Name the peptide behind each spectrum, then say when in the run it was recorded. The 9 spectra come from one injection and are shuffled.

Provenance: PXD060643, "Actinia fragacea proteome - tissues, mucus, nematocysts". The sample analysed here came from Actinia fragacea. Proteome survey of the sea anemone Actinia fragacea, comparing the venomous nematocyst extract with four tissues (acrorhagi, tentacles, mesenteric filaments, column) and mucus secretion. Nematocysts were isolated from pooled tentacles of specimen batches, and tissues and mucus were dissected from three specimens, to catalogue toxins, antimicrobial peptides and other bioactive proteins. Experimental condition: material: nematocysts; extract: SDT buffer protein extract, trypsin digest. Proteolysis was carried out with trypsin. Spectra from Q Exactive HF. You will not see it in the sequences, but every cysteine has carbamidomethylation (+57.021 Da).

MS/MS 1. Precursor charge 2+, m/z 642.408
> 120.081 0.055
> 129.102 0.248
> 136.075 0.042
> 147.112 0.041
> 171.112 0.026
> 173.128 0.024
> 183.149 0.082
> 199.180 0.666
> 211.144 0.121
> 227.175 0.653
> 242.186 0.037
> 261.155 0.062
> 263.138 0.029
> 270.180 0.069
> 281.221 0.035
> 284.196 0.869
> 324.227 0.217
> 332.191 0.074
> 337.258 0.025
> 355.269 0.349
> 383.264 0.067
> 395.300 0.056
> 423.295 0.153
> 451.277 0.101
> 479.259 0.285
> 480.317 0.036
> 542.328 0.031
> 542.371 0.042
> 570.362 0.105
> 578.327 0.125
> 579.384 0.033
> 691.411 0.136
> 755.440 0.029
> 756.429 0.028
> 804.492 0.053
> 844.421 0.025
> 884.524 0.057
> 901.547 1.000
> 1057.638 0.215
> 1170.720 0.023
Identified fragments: 120.081 imm. F, 129.102 y1-18, 147.112 y1, 171.112 int LG, 183.149 int PL-28, 199.180 a2, 211.144 int PL, 227.175 b2, 261.155 y2, 270.180 int LGV, 284.196 b3, 324.227 int PLL, 332.191 y3, 355.269 a4, 383.264 b4, 423.295 int VPLL, 451.277 y8^2, 479.259 y4, 480.317 b5, 570.362 int PLLVF, 578.327 y5, 691.411 y6, 804.492 y7, 884.524 y8-17, 901.547 y8, 1057.638 y10, 1170.720 y11
Possible peptides: {"LLGVPLLVFANK": 0.99}
Elution time: 75.8 minutes

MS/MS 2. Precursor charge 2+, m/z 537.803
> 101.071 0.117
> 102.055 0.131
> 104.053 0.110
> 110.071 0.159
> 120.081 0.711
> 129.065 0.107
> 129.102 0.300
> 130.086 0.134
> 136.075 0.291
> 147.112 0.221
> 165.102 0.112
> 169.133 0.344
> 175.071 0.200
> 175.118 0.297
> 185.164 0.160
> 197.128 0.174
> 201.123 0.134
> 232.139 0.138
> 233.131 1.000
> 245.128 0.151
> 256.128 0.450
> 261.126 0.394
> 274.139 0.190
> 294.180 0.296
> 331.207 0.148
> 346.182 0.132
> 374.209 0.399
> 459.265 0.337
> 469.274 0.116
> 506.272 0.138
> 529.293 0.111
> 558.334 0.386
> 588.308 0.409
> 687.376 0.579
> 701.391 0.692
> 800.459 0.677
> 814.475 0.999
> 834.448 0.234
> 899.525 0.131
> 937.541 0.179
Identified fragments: 102.055 imm. E, 104.053 imm. M, 175.118 y1, 197.128 b2-64, 233.131 a2, 261.126 b2, 346.182 y3, 374.209 b3, 459.265 y4, 588.308 y5, 701.391 y6, 814.475 y7
Possible peptides: {"M[+15.9949]ILLELGNR": 0.99}
Elution time: 48.9 minutes

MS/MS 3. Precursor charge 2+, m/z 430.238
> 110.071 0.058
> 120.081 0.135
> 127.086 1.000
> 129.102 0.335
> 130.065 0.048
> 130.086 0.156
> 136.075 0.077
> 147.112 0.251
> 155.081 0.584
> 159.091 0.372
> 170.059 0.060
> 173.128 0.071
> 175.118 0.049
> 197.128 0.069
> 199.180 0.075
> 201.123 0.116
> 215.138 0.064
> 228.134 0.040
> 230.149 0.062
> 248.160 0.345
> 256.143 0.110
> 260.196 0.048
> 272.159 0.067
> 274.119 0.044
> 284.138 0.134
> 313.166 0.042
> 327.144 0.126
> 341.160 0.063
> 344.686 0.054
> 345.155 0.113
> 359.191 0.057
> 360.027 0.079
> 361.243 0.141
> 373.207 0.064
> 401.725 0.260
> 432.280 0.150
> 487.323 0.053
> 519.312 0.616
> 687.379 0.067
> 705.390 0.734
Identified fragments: 127.086 a2, 129.102 y1-18, 130.086 y1-17, 147.112 y1, 155.081 b2, 159.091 imm. W, 197.128 int LT-18, 215.138 int LT, 230.149 y2-18, 248.160 y2, 256.143 int PW-28, 272.159 int SAL, 274.119 int WS, 284.138 int PW, 313.166 a3, 327.144 int WSA-18, 341.160 b3, 344.686 y6-17^2, 345.155 int WSA, 361.243 y3, 373.207 int SALT, 401.725 y7^2, 432.280 y4, 519.312 y5, 687.379 y6-18, 705.390 y6
Possible peptides: {"GPWSALTK": 0.99}
Elution time: 36.8 minutes

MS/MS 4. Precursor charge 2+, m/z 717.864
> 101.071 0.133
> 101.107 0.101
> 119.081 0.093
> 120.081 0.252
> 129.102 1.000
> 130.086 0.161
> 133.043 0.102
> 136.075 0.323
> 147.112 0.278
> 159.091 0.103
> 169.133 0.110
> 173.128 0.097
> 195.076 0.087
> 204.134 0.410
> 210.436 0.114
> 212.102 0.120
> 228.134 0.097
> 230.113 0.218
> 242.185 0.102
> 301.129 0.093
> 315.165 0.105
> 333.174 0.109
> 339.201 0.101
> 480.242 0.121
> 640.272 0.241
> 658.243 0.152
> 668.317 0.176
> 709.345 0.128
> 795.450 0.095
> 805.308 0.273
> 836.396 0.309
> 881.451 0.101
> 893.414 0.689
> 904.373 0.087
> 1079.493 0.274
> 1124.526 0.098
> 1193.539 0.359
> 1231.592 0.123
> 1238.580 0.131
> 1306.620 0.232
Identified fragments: 101.107 a1, 120.081 imm. F, 129.102 y1-18, 130.086 y1-17, 133.043 imm. C(cam), 147.112 y1, 159.091 imm. W, 204.134 y2, 228.134 int LN, 242.185 b2, 301.129 int NW, 315.165 y3-18, 333.174 y3, 339.201 b3-17, 480.242 y4, 640.272 y5, 709.345 precursor-17^2, 795.450 b7, 836.396 y7, 893.414 y8, 1079.493 y9, 1193.539 y10, 1231.592 b10, 1306.620 y11
Possible peptides: {"KLNWGPVCFEGK": 0.99}
Elution time: 47.9 minutes

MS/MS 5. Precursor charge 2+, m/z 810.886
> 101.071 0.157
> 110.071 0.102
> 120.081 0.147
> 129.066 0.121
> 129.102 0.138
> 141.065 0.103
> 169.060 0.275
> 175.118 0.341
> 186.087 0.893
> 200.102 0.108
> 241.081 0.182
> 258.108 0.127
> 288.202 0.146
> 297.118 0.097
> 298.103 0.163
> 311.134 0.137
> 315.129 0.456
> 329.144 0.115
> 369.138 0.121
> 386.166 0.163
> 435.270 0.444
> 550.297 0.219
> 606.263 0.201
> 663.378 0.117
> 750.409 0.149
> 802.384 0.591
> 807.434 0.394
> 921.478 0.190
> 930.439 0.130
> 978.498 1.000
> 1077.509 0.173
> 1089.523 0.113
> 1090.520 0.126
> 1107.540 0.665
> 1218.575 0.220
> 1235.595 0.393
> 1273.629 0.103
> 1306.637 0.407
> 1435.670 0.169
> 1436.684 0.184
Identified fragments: 101.071 imm. Q, 120.081 imm. F, 169.060 b2-17, 175.118 y1, 186.087 b2, 200.102 int AQ, 258.108 int QE, 288.202 y2, 297.118 b3-18, 298.103 b3-17, 311.134 int QEA-18, 315.129 b3, 329.144 int QEA, 369.138 b4-17, 386.166 b4, 435.270 y3, 550.297 y4, 663.378 y5, 750.409 y6, 807.434 y7, 921.478 y8, 978.498 y9, 1089.523 y10-18, 1090.520 y10-17, 1107.540 y10, 1218.575 y11-17, 1235.595 y11, 1306.637 y12, 1435.670 y13, 1436.684 y13 isotope
Possible peptides: {"GQEAQEGNGSLDFLR": 0.99}
Elution time: 48.2 minutes

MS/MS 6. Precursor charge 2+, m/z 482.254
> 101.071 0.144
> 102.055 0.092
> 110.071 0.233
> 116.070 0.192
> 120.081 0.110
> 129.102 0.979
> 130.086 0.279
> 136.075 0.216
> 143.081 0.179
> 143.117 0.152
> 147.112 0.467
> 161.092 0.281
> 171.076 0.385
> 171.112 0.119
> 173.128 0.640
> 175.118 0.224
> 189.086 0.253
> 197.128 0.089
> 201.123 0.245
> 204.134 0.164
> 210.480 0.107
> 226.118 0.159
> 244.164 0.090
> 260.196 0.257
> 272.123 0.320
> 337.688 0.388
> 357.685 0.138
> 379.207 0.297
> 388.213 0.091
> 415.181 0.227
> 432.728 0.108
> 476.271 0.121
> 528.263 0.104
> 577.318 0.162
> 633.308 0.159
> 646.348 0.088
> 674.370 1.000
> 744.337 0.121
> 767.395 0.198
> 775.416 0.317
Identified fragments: 102.055 imm. E, 129.102 y1-18, 130.086 y1-17, 147.112 y1, 161.092 a2, 171.076 b2-18, 189.086 b2, 260.196 y2, 272.123 b3-18, 337.688 y6^2, 379.207 y7-18^2, 388.213 y7^2, 415.181 int PTSE, 476.271 y4, 528.263 int PTSEL, 577.318 y5, 674.370 y6, 775.416 y7
Possible peptides: {"STTPTSELK": 0.99}
Elution time: 15.0 minutes

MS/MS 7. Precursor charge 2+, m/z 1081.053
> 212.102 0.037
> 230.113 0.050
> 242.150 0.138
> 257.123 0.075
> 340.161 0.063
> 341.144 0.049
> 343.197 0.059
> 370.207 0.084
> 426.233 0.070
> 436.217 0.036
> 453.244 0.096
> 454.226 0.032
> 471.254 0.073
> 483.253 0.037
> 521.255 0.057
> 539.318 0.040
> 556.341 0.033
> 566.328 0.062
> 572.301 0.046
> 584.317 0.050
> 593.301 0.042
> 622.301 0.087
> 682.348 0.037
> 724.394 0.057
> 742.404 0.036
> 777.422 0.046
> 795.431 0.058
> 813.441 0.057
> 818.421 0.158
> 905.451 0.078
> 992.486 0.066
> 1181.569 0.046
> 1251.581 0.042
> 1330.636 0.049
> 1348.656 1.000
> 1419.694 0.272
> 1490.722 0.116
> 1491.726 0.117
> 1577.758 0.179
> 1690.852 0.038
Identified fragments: 212.102 int QT-18, 230.113 int QT, 242.150 b2, 257.123 int QQ, 343.197 int QTL, 370.207 b3, 453.244 b4-18, 454.226 b4-17, 471.254 b4, 521.255 y5, 566.328 b5-18, 622.301 y6, 724.394 b7-18, 742.404 b7, 795.431 b8-18, 813.441 b8, 818.421 y8, 905.451 y9, 992.486 y10, 1330.636 y14-18, 1348.656 y14, 1419.694 y15, 1490.722 y16, 1491.726 y16 isotope, 1577.758 y17, 1690.852 y18
Possible peptides: {"IQQTLSAAPATSSSPVTSASEK": 0.99}
Elution time: 35.4 minutes

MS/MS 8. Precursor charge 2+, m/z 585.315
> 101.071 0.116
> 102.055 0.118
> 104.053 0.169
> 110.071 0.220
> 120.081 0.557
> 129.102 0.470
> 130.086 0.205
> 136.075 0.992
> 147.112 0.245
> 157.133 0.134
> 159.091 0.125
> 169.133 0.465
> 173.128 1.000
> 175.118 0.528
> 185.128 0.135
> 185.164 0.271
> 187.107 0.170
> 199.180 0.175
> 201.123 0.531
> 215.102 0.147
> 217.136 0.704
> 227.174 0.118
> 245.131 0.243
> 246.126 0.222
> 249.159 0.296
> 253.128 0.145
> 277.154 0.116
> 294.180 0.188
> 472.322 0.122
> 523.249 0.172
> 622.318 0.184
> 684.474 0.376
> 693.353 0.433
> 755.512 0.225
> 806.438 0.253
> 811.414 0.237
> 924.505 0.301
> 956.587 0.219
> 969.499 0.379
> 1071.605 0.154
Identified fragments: 120.081 imm. F, 129.102 y1-18, 130.086 y1-17, 136.075 imm. Y, 147.112 y1, 157.133 int LA-28, 173.128 a2, 185.128 int LA, 201.123 b2, 277.154 y2-17, 294.180 y2, 523.249 y4, 622.318 y5, 693.353 y6, 806.438 y7, 969.499 y8
Possible peptides: {"TVYLAVNDFK": 0.99}
Elution time: 50.0 minutes

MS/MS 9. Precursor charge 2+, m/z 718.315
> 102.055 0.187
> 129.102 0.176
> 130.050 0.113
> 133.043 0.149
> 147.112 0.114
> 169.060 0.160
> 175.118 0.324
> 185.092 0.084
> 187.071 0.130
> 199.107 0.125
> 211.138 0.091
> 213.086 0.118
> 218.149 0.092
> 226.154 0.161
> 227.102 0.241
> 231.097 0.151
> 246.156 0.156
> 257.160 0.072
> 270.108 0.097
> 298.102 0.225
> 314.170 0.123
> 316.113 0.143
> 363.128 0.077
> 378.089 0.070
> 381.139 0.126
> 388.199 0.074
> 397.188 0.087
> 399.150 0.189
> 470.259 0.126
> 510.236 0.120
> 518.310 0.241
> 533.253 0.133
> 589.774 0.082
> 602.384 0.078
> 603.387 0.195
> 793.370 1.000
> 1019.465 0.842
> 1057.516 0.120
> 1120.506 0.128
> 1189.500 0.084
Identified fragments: 102.055 a1, 129.102 y1-18, 147.112 y1, 169.060 b2-18, 187.071 b2, 199.107 int TP, 213.086 int ET-18, 218.149 y2, 227.102 int PE, 231.097 int ET, 298.102 b3-18, 316.113 b3, 397.188 y7^2, 399.150 b4-18, 510.236 y9^2, 533.253 y5, 793.370 y7, 1019.465 y9, 1120.506 y10
Possible peptides: {"EGETPEPYADEAK": 0.99}
Elution time: 23.3 minutes